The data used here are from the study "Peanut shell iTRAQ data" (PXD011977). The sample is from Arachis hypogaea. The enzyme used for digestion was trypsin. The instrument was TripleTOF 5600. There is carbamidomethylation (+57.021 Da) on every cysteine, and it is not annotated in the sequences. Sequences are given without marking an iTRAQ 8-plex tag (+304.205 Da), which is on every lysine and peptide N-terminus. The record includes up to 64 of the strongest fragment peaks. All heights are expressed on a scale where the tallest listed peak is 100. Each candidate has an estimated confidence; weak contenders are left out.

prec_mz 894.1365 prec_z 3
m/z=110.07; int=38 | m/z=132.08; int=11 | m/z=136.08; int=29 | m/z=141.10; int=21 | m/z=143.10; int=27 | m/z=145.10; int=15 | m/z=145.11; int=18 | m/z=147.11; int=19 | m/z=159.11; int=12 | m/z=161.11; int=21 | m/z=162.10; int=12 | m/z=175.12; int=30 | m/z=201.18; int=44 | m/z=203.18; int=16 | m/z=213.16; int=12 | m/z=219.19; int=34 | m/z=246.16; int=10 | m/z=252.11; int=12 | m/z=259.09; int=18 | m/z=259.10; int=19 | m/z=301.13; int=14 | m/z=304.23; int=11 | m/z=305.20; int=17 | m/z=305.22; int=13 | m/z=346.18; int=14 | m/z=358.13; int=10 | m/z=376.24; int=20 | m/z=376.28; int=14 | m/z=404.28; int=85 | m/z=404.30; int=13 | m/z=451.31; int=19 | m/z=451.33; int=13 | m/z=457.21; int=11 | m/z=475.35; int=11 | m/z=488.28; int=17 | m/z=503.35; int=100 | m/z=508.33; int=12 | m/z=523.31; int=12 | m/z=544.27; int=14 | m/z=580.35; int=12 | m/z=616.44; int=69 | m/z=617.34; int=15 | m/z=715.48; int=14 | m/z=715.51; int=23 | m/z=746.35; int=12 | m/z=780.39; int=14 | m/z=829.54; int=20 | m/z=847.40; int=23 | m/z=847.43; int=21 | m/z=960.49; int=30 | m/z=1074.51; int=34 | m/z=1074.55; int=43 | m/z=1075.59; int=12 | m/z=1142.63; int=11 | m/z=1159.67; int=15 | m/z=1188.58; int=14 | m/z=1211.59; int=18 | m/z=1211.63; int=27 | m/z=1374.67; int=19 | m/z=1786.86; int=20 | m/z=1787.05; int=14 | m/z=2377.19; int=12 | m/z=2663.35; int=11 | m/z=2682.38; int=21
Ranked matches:
1. VVLVNQDSFYHNLTEEELAR - 99%
Modifications: only the fixed ones
Calculated mass: 2679.3811 Da
Explained intensity: 48%
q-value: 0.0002
Identified fragments:
503.35	b2
404.28	b1
616.44	b3
1074.55	y9
110.07	immonium H
960.49	y8
175.12	y1
136.08	immonium Y
715.51	b4
847.43	y7
829.54	b5
1374.67	y11
1211.59	y10
488.28	y4
617.34	y5
1159.67	b8
376.28	a1
746.35	y6
252.11	int(HN)
213.16	int(VL)
1142.63	b8-NH3
475.35	a2
246.16	y2